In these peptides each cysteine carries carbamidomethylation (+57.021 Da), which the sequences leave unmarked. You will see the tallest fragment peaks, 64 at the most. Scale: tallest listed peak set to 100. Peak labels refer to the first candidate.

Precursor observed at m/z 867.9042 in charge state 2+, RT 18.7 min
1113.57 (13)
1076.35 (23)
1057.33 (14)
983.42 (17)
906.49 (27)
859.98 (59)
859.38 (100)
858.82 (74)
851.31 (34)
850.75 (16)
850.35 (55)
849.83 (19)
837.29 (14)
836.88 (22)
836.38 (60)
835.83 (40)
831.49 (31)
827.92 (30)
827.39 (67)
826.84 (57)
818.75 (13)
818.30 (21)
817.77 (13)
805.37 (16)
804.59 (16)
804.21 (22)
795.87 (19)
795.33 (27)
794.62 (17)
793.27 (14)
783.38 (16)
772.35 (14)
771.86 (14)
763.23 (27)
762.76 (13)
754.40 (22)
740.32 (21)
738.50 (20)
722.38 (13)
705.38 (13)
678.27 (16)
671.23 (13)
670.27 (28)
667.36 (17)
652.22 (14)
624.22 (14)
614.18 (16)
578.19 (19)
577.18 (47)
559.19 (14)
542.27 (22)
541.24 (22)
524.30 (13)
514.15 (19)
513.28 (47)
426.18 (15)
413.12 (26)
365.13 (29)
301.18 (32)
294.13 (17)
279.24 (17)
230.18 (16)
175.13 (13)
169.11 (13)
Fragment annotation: [(294.13, "y2 +M(ox)K"), (365.13, "y3 +A"), (577.18, "y5 +PD"), (678.27, "y6 +T"), (426.18, "b4"), (541.24, "b5 +D"), (670.27, "b6 +E"), (1057.33, "b9 +W(ox)GK"), (559.19, "y5-18"), (279.24, "b3-18"), (652.22, "b6-18"), (513.28, "a5"), (524.30, "b5-17 or y9-18^2"), (858.82, "parent-18^2"), (578.19, "y5 M+1"), (671.23, "b6 M+1")]
ID: KPAEDEW(ox)GKTPDAM(ox)K
Probability correct: 0.35

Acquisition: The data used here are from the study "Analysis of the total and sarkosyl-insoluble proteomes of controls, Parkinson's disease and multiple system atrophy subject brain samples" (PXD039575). organism=Homo sapiens. Experimental condition: material: post-mortem brain tissue. Digestion of the proteins employed trypsin. Data were collected with HCD fragmentation on Orbitrap Fusion Lumos. Fragments were measured at unit resolution, so match them within 0.5 m/z.